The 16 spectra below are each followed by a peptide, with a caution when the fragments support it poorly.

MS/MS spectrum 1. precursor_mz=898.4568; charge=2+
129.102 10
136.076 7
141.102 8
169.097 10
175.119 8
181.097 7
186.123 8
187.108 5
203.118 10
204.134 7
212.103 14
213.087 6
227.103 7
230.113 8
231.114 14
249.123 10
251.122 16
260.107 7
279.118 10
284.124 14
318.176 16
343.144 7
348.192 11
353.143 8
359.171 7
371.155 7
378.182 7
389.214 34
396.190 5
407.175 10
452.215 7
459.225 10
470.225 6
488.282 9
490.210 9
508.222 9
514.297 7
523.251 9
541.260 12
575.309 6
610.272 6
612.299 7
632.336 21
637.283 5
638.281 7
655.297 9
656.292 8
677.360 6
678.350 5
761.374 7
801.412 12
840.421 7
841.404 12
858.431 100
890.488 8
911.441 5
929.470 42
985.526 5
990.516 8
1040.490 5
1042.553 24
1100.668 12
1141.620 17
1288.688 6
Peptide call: no peptide assigned

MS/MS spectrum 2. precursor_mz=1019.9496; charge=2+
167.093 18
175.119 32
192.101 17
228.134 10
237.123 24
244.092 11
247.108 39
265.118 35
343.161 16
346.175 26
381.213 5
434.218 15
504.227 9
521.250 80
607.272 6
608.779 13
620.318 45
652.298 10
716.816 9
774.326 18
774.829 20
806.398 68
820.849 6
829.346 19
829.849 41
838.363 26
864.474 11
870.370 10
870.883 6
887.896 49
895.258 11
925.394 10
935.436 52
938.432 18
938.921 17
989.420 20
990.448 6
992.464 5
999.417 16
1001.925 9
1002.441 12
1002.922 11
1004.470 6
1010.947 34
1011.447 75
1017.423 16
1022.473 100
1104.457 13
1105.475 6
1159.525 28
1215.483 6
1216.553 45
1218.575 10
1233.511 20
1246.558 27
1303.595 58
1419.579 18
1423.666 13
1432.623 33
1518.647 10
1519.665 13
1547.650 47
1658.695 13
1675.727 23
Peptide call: YTVQDESH[Carbamidomethyl]SEWVSC[Carbamidomethyl]VR
Estimated probability: 75%
Fragment matches: 175.119 (y1); 228.134 (int. VQ); 237.123 (a2); 244.092 (int. QD); 247.108 (b2-H2O); 265.118 (b2); 343.161 (int. VQD); 346.175 (b3-H2O); 434.218 (y3); 504.227 (y4-NH3); 521.250 (y4); 607.272 (b5); 608.779 (y9(2+)); 620.318 (y5); 652.298 (y10(2+)); 716.816 (y11(2+)); 774.326 (y12(2+)); 774.829 (y12(2+) isotope); 806.398 (y6); 829.346 (y13-H2O(2+)); 829.849 (y13-NH3(2+)); 838.363 (y13(2+)); 887.896 (y14(2+)); 935.436 (y7); 999.417 (b8-H2O); 1004.470 (y8-H2O); 1010.947 (precursor-H2O(2+)); 1011.447 (precursor-NH3(2+)); 1017.423 (b8); 1022.473 (y8); 1104.457 (b9); 1215.483 (b10-H2O); 1216.553 (y9); 1233.511 (b10); 1303.595 (y10); 1419.579 (b11); 1432.623 (y11); 1518.647 (b12); 1547.650 (y12); 1658.695 (y13-NH3); 1675.727 (y13)

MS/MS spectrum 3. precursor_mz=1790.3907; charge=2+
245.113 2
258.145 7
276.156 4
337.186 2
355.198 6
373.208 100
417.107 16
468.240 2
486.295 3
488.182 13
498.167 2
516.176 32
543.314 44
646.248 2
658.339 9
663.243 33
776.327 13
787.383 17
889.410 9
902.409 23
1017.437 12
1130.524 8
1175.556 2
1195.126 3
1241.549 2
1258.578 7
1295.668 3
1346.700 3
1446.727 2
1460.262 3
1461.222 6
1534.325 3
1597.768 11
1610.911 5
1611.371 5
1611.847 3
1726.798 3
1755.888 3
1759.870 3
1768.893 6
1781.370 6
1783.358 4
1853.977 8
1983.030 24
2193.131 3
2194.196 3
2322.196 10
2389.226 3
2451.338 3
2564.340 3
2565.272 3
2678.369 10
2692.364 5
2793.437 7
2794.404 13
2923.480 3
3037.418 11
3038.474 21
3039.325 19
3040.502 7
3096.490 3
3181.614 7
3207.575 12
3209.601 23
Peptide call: C[Pyro-carbamidomethyl]SEGVFLLTTTPRPVIVEPLEQLDDEDGLPEK
Estimated probability: 70%
Fragment matches: 258.145 (y2-H2O); 276.156 (y2); 355.198 (y3-H2O); 373.208 (y3); 417.107 (b4); 486.295 (y4); 488.182 (a5); 498.167 (b5-H2O); 516.176 (b5); 543.314 (y5); 658.339 (y6); 663.243 (b6); 776.327 (b7); 787.383 (y7); 889.410 (b8); 902.409 (y8); 1017.437 (y9); 1130.524 (y10); 1241.549 (y11-NH3); 1258.578 (y11); 1295.668 (y23(2+)); 1597.768 (y14); 1726.798 (y15); 1781.370 (precursor-H2O(2+)); 1853.977 (b17); 1983.030 (b18); 2322.196 (b21); 2678.369 (b24); 3207.575 (b29)

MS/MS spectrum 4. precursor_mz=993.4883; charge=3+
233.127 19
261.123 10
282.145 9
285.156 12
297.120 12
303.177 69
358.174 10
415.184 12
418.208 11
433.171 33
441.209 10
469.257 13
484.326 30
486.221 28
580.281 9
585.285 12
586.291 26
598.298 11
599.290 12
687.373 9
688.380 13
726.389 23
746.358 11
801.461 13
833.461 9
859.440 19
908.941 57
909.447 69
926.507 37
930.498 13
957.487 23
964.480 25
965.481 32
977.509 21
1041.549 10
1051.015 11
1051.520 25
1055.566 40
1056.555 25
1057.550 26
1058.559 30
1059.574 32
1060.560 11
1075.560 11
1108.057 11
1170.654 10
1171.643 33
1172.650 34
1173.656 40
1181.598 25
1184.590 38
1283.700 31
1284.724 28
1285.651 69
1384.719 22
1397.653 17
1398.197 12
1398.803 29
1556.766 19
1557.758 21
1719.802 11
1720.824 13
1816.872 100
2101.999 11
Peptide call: unassigned

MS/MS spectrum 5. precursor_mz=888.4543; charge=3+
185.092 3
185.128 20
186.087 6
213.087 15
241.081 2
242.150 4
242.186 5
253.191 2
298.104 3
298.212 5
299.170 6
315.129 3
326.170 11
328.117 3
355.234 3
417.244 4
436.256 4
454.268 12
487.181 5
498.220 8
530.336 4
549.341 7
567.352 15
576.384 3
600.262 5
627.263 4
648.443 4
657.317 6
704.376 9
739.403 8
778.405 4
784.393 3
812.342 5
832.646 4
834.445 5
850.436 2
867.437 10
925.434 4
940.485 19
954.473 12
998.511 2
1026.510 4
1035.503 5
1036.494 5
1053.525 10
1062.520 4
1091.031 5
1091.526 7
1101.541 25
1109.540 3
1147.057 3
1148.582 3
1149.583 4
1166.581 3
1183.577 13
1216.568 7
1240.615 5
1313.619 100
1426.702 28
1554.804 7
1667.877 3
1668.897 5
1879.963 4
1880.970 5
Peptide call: ALIGQEGDPDLKLPDFSYC[Propionamide]ILER
Estimated probability: 75%
Fragment matches: 185.092 (int. DP-CO); 185.128 (b2); 186.087 (int. GQ); 213.087 (int. DP); 242.186 (int. LK); 298.212 (b3); 299.170 (int. IGQ); 315.129 (int. GQE); 326.170 (int. PDL); 328.117 (int. DPD); 355.234 (b4); 417.244 (y3); 454.268 (int. PDLK); 567.352 (int. PDLKL); 657.317 (y10(2+)); 704.376 (y5); 834.445 (y13(2+)); 867.437 (y6); 940.485 (y15(2+)); 954.473 (y7); 1026.510 (y17(2+)); 1091.031 (y18(2+)); 1091.526 (y18(2+) isotope); 1101.541 (y8); 1109.540 (b11); 1183.577 (y20(2+)); 1216.568 (y9); 1313.619 (y10); 1426.702 (y11); 1554.804 (y12); 1667.877 (y13); 1879.963 (y15); 1880.970 (y15 isotope)

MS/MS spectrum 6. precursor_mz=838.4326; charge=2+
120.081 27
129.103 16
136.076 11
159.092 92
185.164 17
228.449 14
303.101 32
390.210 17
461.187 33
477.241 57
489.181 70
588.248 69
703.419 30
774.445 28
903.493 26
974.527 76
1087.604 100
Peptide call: ARC[Carbamidomethyl]AELEEALQKTR as its M+1 isotope
Estimated probability: 45%
Fragment matches: 588.248 (b5); 974.527 (y8); 1087.604 (y9)

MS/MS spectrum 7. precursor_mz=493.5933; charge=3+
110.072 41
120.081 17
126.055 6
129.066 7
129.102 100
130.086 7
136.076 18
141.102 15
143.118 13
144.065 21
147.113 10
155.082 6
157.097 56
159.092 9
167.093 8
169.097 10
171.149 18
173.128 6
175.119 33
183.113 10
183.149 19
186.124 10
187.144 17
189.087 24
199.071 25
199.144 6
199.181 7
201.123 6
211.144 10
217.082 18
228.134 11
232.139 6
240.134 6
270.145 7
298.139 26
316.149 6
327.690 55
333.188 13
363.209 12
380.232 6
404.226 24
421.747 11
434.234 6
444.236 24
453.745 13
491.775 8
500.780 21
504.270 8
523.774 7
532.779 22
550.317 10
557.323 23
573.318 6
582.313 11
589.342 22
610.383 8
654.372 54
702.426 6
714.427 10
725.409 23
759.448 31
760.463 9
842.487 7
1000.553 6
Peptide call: DTVVGTM[Oxidation]GLK[Carbamidomethyl]ATGR
Estimated probability: 90%
From protein: NAD-dependent protein deacylase sirtuin-6 (SIRT6, Q8N6T7) | Position in protein: 151-164
Fragment matches: 175.119 (y1); 189.087 (a2); 199.071 (b2-H2O); 217.082 (b2); 232.139 (y2); 298.139 (b3-H2O); 316.149 (b3); 333.188 (y3); 404.226 (y4); 421.747 (y8-CH4SO(2+)); 453.745 (y8(2+)); 500.780 (y10-CH4SO(2+)); 504.270 (y9(2+)); 523.774 (y10-H2O(2+)); 532.779 (y10(2+)); 550.317 (y11-CH4SO(2+)); 582.313 (y11(2+)); 589.342 (y5); 702.426 (y6); 759.448 (y7); 842.487 (y8-CH4SO); 1000.553 (y10-CH4SO)

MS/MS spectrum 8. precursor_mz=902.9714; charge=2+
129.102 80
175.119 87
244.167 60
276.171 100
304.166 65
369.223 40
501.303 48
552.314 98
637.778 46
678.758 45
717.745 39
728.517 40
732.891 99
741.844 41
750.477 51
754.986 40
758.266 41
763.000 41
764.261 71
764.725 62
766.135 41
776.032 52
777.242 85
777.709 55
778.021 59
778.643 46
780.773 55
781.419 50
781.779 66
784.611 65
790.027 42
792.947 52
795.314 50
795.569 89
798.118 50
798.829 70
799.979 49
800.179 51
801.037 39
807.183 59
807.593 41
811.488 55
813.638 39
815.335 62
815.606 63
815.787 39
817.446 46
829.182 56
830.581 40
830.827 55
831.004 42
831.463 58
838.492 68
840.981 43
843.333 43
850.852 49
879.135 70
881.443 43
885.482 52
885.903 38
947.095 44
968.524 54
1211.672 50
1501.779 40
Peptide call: unidentified

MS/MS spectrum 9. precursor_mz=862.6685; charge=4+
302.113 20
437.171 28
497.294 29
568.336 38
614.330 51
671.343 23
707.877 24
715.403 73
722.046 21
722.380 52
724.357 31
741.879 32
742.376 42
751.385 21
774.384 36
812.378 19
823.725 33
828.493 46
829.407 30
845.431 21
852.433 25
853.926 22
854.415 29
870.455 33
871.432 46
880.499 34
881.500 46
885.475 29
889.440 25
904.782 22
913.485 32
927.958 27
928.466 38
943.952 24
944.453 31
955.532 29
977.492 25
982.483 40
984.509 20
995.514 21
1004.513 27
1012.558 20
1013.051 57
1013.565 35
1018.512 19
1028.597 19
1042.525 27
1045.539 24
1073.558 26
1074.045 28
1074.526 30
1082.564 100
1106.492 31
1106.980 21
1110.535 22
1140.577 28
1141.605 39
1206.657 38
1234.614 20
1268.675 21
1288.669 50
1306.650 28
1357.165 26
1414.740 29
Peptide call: SSFDWLTGSSTDPLVDHTSPSSDSLLFAH[Carbamidomethyl]KR
Estimated probability: 20%
Lower-ranked matches: SSFDWLTGSSTDPLVDHTSPSSDSLLFAHK[Carbamidomethyl]R (prob. 15%)
Positional isomers that this scan does not fully resolve.
Fragment matches (best match): 437.171 (b4); 497.294 (y3); 568.336 (y4); 707.877 (y12(2+)); 715.403 (y5); 722.046 (y19(3+)); 722.380 (y19(3+) isotope); 742.376 (y13-H2O(2+)); 751.385 (y13(2+)); 828.493 (y6); 870.455 (y15(2+)); 904.782 (y25(3+)); 927.958 (y16(2+)); 928.466 (y16(2+) isotope); 977.492 (y17(2+)); 1004.513 (y27(3+)); 1028.597 (y8); 1073.558 (y19-H2O(2+)); 1074.045 (y19-NH3(2+)); 1082.564 (y19(2+)); 1414.740 (y12)

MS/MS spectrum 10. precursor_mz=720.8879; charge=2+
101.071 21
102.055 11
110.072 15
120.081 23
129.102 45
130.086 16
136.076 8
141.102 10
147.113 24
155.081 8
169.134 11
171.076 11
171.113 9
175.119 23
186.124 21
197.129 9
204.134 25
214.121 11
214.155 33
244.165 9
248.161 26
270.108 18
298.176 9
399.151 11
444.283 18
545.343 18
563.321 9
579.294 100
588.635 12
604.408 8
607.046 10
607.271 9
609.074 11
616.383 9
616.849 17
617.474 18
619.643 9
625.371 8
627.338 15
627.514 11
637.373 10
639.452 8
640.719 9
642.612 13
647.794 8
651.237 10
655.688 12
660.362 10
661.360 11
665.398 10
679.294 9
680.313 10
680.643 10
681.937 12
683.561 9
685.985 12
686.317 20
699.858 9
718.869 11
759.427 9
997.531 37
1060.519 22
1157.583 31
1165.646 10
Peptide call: LGLPGDEVDNK[Carbamidomethyl]VK
Estimated probability: 70%
Fragment matches: 102.055 (imm. E); 129.102 (y1-H2O); 130.086 (y1-NH3); 147.113 (y1); 171.113 (b2); 270.108 (int. PGD); 399.151 (int. PGDE); 545.343 (y4); 579.294 (y10(2+)); 660.362 (y5); 759.427 (y6); 1060.519 (y9); 1157.583 (y10)

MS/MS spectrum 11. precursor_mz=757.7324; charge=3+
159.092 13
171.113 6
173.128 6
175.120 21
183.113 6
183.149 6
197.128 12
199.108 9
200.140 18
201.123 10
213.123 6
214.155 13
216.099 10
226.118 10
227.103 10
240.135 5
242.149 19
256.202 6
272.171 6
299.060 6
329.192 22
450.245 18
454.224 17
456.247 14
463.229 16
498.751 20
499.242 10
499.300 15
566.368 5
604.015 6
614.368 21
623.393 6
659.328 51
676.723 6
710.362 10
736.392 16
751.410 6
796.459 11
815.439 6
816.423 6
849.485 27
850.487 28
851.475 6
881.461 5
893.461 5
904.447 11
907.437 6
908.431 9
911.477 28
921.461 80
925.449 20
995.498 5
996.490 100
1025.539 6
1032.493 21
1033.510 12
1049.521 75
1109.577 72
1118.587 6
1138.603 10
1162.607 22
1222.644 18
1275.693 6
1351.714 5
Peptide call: [Carbamidomethyl]-AIAHPYSQALIQYVC[Carbamidomethyl]GLGPR
Estimated probability: 65%
Fragment matches: 171.113 (int. GL); 175.120 (y1); 214.155 (a2); 216.099 (int. SQ); 242.149 (b2); 272.171 (y2); 329.192 (y3); 450.245 (b4); 454.224 (b8-H2O(2+)); 463.229 (b8(2+)); 498.751 (b9(2+)); 499.300 (y5); 659.328 (y6); 710.362 (b6); 904.447 (y8-NH3); 907.437 (b8-H2O); 908.431 (b8-NH3); 911.477 (y16(2+)); 921.461 (y8); 925.449 (b8); 996.490 (b9); 1032.493 (y9-NH3); 1049.521 (y9); 1109.577 (b10); 1162.607 (y10); 1222.644 (b11); 1275.693 (y11)

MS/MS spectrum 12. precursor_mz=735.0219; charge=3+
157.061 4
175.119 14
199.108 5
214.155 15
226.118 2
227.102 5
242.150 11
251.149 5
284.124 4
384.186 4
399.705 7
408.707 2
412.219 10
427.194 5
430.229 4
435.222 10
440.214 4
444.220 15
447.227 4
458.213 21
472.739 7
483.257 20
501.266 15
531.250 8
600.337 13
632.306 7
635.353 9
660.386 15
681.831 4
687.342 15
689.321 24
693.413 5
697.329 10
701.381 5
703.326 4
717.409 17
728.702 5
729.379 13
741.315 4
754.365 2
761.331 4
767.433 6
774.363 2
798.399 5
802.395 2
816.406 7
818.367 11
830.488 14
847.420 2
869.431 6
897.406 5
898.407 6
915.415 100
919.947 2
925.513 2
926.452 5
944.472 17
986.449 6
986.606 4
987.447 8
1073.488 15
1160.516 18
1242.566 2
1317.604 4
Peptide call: [Carbamidomethyl]-LASTAVESAGVSSAPEGTSPGDR
Estimated probability: 75%
Fragment matches: 175.119 (y1); 199.108 (int. PE-CO); 214.155 (a2); 227.102 (int. PE); 242.150 (b2); 284.124 (int. PEG); 412.219 (b4-H2O); 427.194 (y4-NH3); 430.229 (b4); 444.220 (y4); 458.213 (y9(2+)); 483.257 (b5-H2O); 501.266 (b5); 531.250 (y5); 600.337 (b6); 632.306 (y6); 689.321 (y7); 701.381 (a7); 729.379 (b7); 798.399 (b8-H2O); 816.406 (b8); 818.367 (y8); 869.431 (b9-H2O); 897.406 (y9-H2O); 915.415 (y9); 926.452 (b10-H2O); 944.472 (b10); 986.449 (y10); 1073.488 (y11); 1160.516 (y12); 1242.566 (y13-NH3)

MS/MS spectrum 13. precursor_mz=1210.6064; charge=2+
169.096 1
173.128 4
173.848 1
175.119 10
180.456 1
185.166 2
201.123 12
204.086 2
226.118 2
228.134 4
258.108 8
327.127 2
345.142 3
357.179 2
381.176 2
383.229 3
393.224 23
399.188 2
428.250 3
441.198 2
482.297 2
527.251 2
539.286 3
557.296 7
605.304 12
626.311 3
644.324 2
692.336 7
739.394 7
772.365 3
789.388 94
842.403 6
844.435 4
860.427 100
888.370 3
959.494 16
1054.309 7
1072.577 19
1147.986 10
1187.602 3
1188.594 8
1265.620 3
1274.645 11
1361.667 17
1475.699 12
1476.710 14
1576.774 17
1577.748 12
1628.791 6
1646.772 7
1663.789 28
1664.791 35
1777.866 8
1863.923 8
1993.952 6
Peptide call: not identified

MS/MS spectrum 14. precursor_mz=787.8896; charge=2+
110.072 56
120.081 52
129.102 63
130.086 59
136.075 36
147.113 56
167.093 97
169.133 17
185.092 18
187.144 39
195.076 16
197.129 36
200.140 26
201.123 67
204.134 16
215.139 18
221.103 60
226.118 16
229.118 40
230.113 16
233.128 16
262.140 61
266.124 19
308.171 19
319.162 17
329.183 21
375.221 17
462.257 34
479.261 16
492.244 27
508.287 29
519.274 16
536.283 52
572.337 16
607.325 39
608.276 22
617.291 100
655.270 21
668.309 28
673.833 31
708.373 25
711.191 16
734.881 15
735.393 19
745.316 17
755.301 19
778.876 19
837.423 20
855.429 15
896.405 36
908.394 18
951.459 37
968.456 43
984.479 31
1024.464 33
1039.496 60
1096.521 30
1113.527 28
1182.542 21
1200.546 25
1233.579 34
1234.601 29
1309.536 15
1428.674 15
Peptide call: DILH[Carbamidomethyl]ATFEESLDK
Estimated probability: 75%
Fragment matches: 110.072 (imm. H); 120.081 (imm. F); 129.102 (y1-H2O); 130.086 (y1-NH3); 147.113 (y1); 201.123 (a2); 229.118 (b2); 262.140 (y2); 266.124 (int. H[Carbamidomethyl]A); 308.171 (int. LH[Carbamidomethyl]); 375.221 (y3); 462.257 (y4); 508.287 (a4); 536.283 (b4); 607.325 (b5); 617.291 (y10(2+)); 673.833 (y11(2+)); 708.373 (b6); 778.876 (precursor-H2O(2+)); 837.423 (b7-H2O); 855.429 (b7); 968.456 (y8); 984.479 (b8); 1039.496 (y9); 1113.527 (b9); 1182.542 (b10-H2O); 1200.546 (b10); 1233.579 (y10); 1428.674 (b12)

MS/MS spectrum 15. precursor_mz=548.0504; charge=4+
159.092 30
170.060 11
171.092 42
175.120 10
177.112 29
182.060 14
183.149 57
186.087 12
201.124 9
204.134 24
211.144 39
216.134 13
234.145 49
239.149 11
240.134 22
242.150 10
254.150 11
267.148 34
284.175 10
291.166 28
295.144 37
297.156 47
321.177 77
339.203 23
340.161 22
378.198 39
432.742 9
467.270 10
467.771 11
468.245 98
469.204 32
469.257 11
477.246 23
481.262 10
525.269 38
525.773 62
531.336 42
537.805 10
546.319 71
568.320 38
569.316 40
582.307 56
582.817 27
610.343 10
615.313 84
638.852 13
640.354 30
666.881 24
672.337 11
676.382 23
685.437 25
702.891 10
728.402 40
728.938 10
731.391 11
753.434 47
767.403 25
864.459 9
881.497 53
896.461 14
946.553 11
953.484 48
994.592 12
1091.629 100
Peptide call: TTHELK[Carbamidomethyl]WPILGQLFFSSK
Estimated probability: 70%
Fragment matches: 159.092 (imm. W); 216.134 (y2-H2O); 234.145 (y2); 321.177 (y3); 340.161 (b3); 468.245 (y4); 469.204 (b4); 469.257 (int. K[Carbamidomethyl]WP); 477.246 (b7(2+)); 525.773 (b8(2+)); 610.343 (y11-NH3(2+)); 615.313 (y5); 638.852 (b10(2+)); 702.891 (y12-H2O(2+)); 728.402 (y6); 731.391 (b12(2+)); 767.403 (b6); 953.484 (b7)

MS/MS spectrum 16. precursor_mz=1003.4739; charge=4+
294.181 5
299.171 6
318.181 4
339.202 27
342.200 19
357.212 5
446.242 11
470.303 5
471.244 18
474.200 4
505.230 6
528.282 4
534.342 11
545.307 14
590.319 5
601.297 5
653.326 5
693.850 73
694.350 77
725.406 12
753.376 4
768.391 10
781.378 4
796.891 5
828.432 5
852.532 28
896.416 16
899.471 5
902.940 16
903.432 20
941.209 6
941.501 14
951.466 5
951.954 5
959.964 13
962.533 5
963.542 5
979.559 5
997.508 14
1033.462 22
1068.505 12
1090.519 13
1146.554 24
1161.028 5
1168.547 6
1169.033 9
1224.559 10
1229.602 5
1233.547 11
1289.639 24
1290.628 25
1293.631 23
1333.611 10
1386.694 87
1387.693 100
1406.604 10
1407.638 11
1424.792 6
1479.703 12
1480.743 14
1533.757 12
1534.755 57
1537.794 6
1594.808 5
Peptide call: FVAQVGPEIEQFSIEN[Deamidated]STDNPDLWFLHDQNSSAFK
Estimated probability: 65%
Lower-ranked matches: FVAQVGPEIEQFSIENSTDN[Deamidated]PDLWFLHDQNSSAFK (prob. 20%)
Positional isomers that this scan does not fully resolve.
From protein: SURP and G-patch domain-containing protein 2 (SUGP2, Q8IX01) | Position in protein: 794-828
Fragment matches (best match): 294.181 (y2); 299.171 (int. VAQ); 318.181 (b3); 446.242 (b4); 528.282 (b5-NH3); 545.307 (b5); 653.326 (y6); 781.378 (y7); 796.891 (y13(2+)); 828.432 (b8); 896.416 (y8); 902.940 (y15(2+)); 941.501 (b9); 959.964 (y16(2+)); 1033.462 (y9); 1146.554 (y10); 1169.033 (y20(2+)); 1224.559 (y21-H2O(2+)); 1233.547 (y21(2+)); 1293.631 (y11); 1333.611 (y23(2+)); 1479.703 (y12)

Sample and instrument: The sample analysed here came from Homo sapiens. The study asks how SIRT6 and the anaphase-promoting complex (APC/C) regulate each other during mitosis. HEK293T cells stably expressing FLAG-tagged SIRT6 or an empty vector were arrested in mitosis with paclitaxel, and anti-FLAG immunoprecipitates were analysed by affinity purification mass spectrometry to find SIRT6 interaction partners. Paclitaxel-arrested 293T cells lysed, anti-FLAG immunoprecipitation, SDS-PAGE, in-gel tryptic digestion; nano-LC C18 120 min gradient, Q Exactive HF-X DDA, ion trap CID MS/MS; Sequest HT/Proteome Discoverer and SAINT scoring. Proteolysis was carried out with trypsin. The data were collected using HCD fragmentation.